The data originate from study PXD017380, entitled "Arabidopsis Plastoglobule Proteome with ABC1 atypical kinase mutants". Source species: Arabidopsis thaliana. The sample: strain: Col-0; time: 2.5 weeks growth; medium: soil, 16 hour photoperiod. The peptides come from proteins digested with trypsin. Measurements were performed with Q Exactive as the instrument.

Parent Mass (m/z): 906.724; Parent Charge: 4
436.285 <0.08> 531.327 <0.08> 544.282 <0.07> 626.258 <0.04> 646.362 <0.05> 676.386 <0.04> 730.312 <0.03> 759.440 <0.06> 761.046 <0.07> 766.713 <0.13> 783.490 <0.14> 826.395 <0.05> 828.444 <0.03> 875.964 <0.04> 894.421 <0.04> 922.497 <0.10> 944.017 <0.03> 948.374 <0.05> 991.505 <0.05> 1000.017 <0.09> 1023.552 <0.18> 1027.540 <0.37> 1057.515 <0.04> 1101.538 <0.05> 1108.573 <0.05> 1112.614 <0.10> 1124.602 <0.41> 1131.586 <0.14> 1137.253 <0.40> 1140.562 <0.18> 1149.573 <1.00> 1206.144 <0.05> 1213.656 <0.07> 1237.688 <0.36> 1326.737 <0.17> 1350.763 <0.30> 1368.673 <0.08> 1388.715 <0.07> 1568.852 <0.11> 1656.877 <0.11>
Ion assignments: 531.33: y4+, 646.36: y5+, 759.44: y6+, 922.50: y7+, 1023.55: y8+, 1124.60: y9+, 1237.69: y10+, 1350.76: y11+, 1568.85: y12+, 828.44: y13++, 1000.02: y16++, 1057.52: y17++, 1149.57: y19++, 766.71: y19+++, 1027.54: y26+++, 1137.25: y29+++, 544.28: b5+, 1213.66: b11+, 1326.74: b12+, 991.51: y16-NH3++, 1140.56: y19-H2O++
Suggested sequence: TISNQPPLKFSLPSDNTQSW(diox)LLTTYLDKDLR
ID confidence: probable, 90%
Next best: none
Modifications: dioxidation on W20
Theoretical neutral mass: 3622.8519 Da
Backbone bonds with an ion: 16 of 30
Order not fixed by the main ion series: T1-I2, S3-Q5, P6-S11, P13-S14, N16-Q18, K28-R31